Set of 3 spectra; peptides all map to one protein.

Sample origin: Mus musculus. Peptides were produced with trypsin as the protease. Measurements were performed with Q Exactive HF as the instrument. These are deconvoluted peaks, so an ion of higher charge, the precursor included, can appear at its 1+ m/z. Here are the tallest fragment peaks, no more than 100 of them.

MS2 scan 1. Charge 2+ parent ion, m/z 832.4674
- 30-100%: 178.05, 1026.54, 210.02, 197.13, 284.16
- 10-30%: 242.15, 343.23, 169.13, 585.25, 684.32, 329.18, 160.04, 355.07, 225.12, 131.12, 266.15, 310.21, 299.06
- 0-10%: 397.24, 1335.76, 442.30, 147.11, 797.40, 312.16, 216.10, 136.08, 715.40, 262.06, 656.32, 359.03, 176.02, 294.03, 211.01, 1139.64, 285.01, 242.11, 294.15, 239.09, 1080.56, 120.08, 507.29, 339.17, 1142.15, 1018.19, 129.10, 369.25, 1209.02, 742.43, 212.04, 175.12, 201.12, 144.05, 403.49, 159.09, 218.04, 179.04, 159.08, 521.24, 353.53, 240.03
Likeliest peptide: LQSPVLPVDSAN[Deamidated]VPVK
Probability: 95%
Could also be: nothing close
Assignments: 129.10 [y1-H2O], 147.11 [y1], 225.12 [b2-NH3], 242.15 [b2], 266.15 [int(SPV-H2O)], 284.16 [int(SPV)], 310.21 [int(PVL)], 312.16 [b3-NH3], 329.18 [b3], 343.23 [y3], 397.24 [int(SPVL)], 442.30 [y4], 507.29 [b5-H2O], 585.25 [int(PVDSAN[Deamidated])], 715.40 [y7], 1026.54 [y10], 1139.64 [y11], 1335.76 [y13]

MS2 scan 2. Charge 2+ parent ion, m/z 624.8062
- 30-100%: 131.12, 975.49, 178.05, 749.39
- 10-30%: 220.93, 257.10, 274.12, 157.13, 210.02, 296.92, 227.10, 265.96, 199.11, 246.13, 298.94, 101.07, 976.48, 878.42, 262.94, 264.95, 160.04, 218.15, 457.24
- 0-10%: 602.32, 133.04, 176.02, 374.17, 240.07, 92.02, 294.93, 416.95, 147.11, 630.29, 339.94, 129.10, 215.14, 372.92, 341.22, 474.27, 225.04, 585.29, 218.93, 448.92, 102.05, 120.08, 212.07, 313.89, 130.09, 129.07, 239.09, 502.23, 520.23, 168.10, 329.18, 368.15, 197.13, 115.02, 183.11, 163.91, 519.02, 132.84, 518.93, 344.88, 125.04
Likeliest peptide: LC[Carbamidomethyl]PEFQQQAK
Probability: 99%
Could also be: nothing close
Assignments: 101.07 [immonium Q], 102.05 [immonium E], 120.08 [immonium F], 129.10 [y1-H2O], 130.09 [y1-NH3], 133.04 [immonium C(cam)], 147.11 [y1], 218.15 [y2], 246.13 [a2], 274.12 [b2], 329.18 [y3-NH3], 374.17 [int(PEF)], 457.24 [y4-NH3], 474.27 [y4], 502.23 [int(PEFQ)], 585.29 [y5-NH3], 602.32 [y5], 630.29 [int(PEFQQ)], 749.39 [y6], 975.49 [y8]

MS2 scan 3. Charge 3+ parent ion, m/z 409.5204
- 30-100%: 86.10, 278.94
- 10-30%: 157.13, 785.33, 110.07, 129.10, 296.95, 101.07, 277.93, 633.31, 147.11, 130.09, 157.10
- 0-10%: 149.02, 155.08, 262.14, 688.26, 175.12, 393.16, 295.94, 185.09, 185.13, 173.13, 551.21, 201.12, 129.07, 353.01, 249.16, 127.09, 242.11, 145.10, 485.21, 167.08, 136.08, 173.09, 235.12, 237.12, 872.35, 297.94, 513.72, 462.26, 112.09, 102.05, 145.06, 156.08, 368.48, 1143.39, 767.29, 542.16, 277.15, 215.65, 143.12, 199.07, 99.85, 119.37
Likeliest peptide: ISGPSPHC[Carbamidomethyl]EDK
Probability: 99%
Could also be: nothing close
Assignments: 86.10 [immonium L/I], 102.05 [immonium E], 110.07 [immonium H], 127.09 [int(GP-CO)], 129.10 [y1-H2O], 130.09 [y1-NH3], 145.06 [int(SG)], 147.11 [y1], 155.08 [int(GP)], 157.10 [int(PS-CO)], 167.08 [int(PS-H2O)], 173.13 [a2], 185.09 [int(PS)], 201.12 [b2], 235.12 [int(PH)], 242.11 [int(SGP)], 262.14 [y2], 393.16 [y6++], 485.21 [y8++], 513.72 [y9++], 551.21 [y4], 688.26 [y5], 785.33 [y6], 872.35 [y7]

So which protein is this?
Acrosomal protein KIAA1210 (Kiaa1210, E9Q0C6).